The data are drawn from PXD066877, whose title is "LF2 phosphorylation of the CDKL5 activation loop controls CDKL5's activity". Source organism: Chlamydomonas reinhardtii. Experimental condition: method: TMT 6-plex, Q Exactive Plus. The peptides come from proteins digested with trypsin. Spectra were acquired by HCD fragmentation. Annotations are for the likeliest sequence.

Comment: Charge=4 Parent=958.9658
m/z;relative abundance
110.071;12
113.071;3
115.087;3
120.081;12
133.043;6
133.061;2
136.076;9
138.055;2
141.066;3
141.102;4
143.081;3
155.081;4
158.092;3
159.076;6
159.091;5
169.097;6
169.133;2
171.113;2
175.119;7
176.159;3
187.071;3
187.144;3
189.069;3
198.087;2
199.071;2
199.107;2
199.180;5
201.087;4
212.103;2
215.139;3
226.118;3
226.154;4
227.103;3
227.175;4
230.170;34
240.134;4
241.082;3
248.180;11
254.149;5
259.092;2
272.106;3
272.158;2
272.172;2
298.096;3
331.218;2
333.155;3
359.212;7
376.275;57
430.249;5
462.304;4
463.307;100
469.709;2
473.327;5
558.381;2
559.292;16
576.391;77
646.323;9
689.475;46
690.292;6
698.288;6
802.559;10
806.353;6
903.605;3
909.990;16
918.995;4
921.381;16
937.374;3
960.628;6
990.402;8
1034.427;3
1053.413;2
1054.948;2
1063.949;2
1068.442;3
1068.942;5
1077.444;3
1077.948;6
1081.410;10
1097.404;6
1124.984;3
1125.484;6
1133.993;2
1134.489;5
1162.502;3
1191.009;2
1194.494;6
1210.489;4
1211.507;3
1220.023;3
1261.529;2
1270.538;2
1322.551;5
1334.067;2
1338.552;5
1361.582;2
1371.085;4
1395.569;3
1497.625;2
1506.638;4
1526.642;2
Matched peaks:
  376.275 y1
  463.307 y2
  576.391 y3
  689.475 y4
  802.559 y5
  903.605 y6
  960.628 y7
  359.212 b1
  430.249 b2
  559.292 b3
  646.323 b4
  806.353 b5
  921.381 b6
  1081.410 b7
  1194.494 b8
  1322.551 b9
  1526.642 b11
  1334.067 b23++
  558.381 y3-H2O
  331.218 a1
  1053.413 a7
  141.066 int(GT-H2O)
  159.076 int(GT)
  171.113 int(LG)
  187.144 int(TL-CO)
  199.180 int(LL-CO)
  201.087 int(AE)
  215.139 int(TL)
  227.175 int(LL)
  254.149 int(GTL-H2O)
  272.158 int(GTL)
  298.096 int(C[Carbamidomethyl]H)
  333.155 int(QGF)
  110.071 H immonium
  120.081 F immonium
  133.043 C(cam) immonium
  230.170 cleaved tag
Putative peptide: [TMT6plex]-EAESC[Carbamidomethyl]DC[Carbamidomethyl]LQGFQVC[Carbamidomethyl]HSLGGGTGSGM[Oxidation]GTLLISK[TMT6plex] isolated at M+2, 50% / [TMT6plex]-EAESC[Carbamidomethyl]DC[Carbamidomethyl]LQGFQVC[Carbamidomethyl]H[Oxidation]SLGGGTGSGMGTLLISK[TMT6plex] isolated at M+2, 50%
Organism: Chlamydomonas reinhardtii
Observed mass: 3831.834 Da (M+2 peak)